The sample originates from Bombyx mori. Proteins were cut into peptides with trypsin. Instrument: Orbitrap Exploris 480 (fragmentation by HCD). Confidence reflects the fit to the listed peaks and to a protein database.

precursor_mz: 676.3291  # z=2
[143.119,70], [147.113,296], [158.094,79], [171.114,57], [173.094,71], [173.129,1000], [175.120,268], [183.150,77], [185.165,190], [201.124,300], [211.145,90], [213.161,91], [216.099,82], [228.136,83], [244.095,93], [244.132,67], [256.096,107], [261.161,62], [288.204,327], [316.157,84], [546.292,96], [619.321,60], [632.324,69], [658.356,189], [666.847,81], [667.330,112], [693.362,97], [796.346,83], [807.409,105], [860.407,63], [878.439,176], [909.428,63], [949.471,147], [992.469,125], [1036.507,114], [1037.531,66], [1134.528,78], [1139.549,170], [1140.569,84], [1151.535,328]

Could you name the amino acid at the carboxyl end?
K (lysine).

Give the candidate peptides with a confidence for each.
TVDSAANFGNEVK, 99%

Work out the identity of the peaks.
[(147.113, "y1+"), (173.129, "a2+"), (201.124, "b2+"), (216.099, "internal NE-CO"), (244.095, "internal NE"), (546.292, "y5+"), (667.330, "p-H2O++"), (693.362, "y6+"), (807.409, "y7+"), (878.439, "y8+"), (949.471, "y9+"), (1036.507, "y10+"), (1151.535, "y11+")]

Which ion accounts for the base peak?
At m/z 173.129 the ion is a2+, which denotes the first 2 residues (TV), charge 1+, minus CO.